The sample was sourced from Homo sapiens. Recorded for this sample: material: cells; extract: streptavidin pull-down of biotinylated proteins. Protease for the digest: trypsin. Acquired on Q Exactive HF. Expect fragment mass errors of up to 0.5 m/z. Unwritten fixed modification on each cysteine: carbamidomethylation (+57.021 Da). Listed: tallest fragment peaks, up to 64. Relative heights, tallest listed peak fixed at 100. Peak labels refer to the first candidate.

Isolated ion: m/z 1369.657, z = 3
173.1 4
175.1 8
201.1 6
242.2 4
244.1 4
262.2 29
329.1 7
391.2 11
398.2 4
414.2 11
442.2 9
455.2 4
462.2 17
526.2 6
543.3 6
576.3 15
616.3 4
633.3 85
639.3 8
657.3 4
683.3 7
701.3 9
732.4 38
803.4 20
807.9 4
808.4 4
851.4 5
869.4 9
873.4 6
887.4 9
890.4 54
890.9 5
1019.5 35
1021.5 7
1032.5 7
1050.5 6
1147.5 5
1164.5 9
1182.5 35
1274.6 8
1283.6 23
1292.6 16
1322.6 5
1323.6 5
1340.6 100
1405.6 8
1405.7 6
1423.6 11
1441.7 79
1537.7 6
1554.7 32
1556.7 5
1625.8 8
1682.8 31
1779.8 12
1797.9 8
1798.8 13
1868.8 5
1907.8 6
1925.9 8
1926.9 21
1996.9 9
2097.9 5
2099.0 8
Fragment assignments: none made
Rank 1: unidentified
Observed mass: 4105.949 Da